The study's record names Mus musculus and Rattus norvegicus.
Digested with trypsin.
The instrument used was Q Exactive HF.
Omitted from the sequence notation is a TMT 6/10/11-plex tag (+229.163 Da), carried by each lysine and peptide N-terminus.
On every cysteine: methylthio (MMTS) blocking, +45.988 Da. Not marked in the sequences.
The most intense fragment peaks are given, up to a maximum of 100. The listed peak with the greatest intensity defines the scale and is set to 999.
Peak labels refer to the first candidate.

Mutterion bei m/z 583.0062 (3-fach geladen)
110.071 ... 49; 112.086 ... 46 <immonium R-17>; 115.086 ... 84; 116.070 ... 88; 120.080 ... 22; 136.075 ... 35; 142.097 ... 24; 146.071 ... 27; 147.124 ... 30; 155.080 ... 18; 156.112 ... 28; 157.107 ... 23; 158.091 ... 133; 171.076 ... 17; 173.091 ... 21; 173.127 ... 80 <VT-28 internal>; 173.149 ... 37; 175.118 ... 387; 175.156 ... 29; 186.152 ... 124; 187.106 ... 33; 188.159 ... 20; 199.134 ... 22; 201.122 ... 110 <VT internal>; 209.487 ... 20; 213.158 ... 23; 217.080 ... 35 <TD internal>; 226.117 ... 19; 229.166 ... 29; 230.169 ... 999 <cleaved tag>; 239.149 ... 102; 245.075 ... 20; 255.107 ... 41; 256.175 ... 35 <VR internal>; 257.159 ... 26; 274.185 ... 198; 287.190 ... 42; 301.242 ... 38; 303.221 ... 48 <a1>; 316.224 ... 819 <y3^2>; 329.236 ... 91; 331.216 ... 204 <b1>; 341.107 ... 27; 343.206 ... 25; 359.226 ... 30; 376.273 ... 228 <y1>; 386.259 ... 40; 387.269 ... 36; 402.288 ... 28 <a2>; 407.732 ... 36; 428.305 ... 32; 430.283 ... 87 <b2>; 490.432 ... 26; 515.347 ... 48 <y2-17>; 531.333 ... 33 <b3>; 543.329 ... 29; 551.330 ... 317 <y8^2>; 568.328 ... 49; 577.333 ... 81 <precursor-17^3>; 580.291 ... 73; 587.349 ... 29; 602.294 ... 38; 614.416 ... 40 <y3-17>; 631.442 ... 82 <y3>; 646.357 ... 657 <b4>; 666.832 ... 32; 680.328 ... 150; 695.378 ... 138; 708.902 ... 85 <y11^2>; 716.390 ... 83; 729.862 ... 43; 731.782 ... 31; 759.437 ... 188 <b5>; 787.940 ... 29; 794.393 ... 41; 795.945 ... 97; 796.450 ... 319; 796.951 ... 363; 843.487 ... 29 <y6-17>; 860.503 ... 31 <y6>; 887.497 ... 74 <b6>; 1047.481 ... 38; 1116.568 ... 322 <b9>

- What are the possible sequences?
  TVTDIQGGDVRK
Conf.: 99%
Another precursor seems to contribute: VVDRDSEEAEVIR (3+), giving y1 = 175.12, y3 = 387.27, b2 = 428.31, b3 = 543.33, y5 = 587.35, y6 = 716.39